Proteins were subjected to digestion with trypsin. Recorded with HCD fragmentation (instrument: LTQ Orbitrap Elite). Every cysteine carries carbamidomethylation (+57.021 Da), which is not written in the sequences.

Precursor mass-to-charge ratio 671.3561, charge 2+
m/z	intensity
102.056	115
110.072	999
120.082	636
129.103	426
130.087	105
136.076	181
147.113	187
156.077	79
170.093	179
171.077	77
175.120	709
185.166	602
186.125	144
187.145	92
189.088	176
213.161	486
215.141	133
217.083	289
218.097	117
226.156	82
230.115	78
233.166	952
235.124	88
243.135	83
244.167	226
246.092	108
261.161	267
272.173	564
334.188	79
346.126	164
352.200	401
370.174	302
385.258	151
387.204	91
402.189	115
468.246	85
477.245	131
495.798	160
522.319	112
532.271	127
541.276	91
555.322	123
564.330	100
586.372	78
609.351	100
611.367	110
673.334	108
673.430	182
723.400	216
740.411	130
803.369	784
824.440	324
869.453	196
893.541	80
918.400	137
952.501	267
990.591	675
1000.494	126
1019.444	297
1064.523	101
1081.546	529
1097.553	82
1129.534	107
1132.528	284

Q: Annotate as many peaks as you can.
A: imm E (102.056), imm H (110.072), imm F (120.082), y1+ (175.120), int IE-CO (215.141), int QT (230.115), a2+ (233.166), int IE (243.135), b2+ (261.161), y2+ (272.173), y3+ (385.258), y8-NH3++ (468.246), y4+ (522.319), y9-H2O++ (532.271), y9++ (541.276), y5+ (609.351), y6+ (723.400), b7-NH3+ (803.369), y7+ (824.440), y8+ (952.501), y9-NH3+ (1064.523), y9+ (1081.546)

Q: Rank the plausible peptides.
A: FIEQTNSHLPR (90%)

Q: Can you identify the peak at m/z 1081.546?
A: At m/z 1081.546: y9+, corresponding to the last 9 residues (EQTNSHLPR), charge 1+.